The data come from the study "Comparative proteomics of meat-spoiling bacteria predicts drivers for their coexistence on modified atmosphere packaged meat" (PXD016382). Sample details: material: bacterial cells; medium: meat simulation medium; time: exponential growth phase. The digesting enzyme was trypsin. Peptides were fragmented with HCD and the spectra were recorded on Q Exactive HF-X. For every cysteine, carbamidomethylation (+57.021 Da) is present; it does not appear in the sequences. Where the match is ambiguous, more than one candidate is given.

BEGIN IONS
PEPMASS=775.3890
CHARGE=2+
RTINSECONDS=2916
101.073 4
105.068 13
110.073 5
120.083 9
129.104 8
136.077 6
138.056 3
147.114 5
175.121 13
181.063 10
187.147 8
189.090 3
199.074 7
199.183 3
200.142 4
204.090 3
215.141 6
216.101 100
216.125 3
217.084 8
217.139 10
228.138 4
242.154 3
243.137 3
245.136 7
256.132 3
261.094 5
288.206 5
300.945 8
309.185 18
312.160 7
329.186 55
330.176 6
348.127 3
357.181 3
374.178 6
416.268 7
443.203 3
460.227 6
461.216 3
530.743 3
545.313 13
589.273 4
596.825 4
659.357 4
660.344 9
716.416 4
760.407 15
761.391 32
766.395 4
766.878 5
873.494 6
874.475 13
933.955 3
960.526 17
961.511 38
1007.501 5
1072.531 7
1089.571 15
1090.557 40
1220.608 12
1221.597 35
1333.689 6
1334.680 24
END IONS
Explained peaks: 175.121: y1 +R, 288.206: y2 +L, 416.268: y3 +Q, 545.313: y4 +E, 660.344: y5 +N(deam), 761.391: y6 +T, 874.475: y7 +I, 961.511: y8 +S, 1090.557: y9 +E, 1221.597: y10 +M, 1334.680: y11 +L, 216.101: b2 +SQ, 329.186: b3 +L, 460.227: b4 +M, 589.273: b5 +E, 1072.531: y9-H2O, 199.074: b2-NH3, 312.160: b3-NH3, 443.203: b4-NH3, 766.878: prec-NH3^2+, 187.147: IT-CO internal, 189.090: ES-CO internal, 215.141: IT internal, 217.084: ES internal, 217.139: LM-CO internal, 242.154: QL internal, 245.136: LM internal, 261.094: ME internal, 348.127: MES internal, 374.178: LME internal, 461.216: LMES internal, 101.073: Imm-Q
Top hit: SQLMESITN(deam)EQLR 0.95
Monoisotopic mass: 1548.7454 Da
Mass error: +11.7 ppm
Intensity explained: 69%
Backbone bonds with an ion: 11 of 12
Order taken from the database: S1-Q2